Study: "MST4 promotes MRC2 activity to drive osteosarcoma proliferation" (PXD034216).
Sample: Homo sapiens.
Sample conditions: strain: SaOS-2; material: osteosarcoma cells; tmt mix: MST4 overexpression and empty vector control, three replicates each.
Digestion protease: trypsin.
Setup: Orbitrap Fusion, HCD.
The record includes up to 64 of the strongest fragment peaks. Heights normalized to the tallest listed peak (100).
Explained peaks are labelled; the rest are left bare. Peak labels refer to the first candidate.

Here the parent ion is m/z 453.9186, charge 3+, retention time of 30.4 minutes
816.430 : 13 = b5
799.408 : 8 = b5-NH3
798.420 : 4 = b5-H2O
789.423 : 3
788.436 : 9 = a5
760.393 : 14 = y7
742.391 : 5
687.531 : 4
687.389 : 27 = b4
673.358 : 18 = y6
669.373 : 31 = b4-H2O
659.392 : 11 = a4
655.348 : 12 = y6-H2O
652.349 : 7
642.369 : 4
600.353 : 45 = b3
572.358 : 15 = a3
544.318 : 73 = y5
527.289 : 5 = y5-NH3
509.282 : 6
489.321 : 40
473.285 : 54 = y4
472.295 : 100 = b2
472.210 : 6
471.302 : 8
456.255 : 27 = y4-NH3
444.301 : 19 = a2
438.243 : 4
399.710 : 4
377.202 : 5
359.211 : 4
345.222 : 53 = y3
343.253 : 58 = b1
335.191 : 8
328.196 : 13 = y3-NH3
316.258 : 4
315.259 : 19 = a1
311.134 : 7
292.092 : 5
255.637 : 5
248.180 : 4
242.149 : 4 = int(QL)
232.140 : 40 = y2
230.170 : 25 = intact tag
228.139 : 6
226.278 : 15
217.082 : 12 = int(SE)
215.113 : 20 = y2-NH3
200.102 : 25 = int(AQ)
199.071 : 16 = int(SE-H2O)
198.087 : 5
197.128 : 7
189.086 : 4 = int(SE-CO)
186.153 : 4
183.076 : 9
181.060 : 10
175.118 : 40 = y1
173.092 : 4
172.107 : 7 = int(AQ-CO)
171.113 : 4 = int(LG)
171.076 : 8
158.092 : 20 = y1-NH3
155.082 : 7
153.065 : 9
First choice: (+229.16)-LEQSEAQLGR [99%]
Modifications: a TMT 6/10/11-plex tag on the N-terminus
Calculated monoisotopic mass: 1358.7357 Da
Precursor error: -1.3 ppm
Explained intensity: 80%
Bonds covered: 9 of 9
Source protein: COP9 signalosome complex subunit 5 (COPS5, Q92905)
Position in protein: 273-282
Observed mass: 1358.734 Da